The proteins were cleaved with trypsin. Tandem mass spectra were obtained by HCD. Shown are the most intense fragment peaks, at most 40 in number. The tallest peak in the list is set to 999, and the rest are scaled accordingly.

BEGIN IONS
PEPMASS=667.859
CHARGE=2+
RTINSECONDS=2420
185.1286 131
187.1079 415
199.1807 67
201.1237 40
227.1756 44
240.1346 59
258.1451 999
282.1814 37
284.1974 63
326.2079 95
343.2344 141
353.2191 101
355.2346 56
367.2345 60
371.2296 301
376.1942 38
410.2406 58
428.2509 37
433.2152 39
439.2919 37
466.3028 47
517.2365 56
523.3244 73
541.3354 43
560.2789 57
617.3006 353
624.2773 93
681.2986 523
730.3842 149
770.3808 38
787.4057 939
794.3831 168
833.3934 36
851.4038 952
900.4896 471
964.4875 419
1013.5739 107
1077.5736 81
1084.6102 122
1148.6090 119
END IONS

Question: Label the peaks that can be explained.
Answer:
mz,ion
376.1942,y3 +SNR
624.2773,y5 +TM[Oxidation]
681.2986,y6 +G
794.3831,y7 +I
851.4038,y8 +G
964.4875,y9 +L
1077.5736,y10 +L
1148.6090,y11 +A
187.1079,b2 +SV
258.1451,b3 +A
371.2296,b4 +L
541.3354,b6 +LG
560.2789,y5-CH4SO
617.3006,y6-CH4SO
730.3842,y7-CH4SO
787.4057,y8-CH4SO
833.3934,y8-H2O
900.4896,y9-CH4SO
1013.5739,y10-CH4SO
1084.6102,y11-CH4SO
240.1346,b3-H2O
353.2191,b4-H2O
466.3028,b5-H2O
523.3244,b6-H2O
343.2344,a4
185.1286,int AL
199.1807,int LL-CO
227.1756,int LL
284.1974,int VAL
355.2346,int ALLG

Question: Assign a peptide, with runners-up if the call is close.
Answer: SVALLGIGTM[Oxidation]SNR [99%]

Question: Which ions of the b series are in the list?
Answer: b2, b3, b4 and b6.

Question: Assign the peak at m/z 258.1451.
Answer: The annotation at m/z 258.1451 is b3, which stands for the first 3 residues (SVA), charge 1+.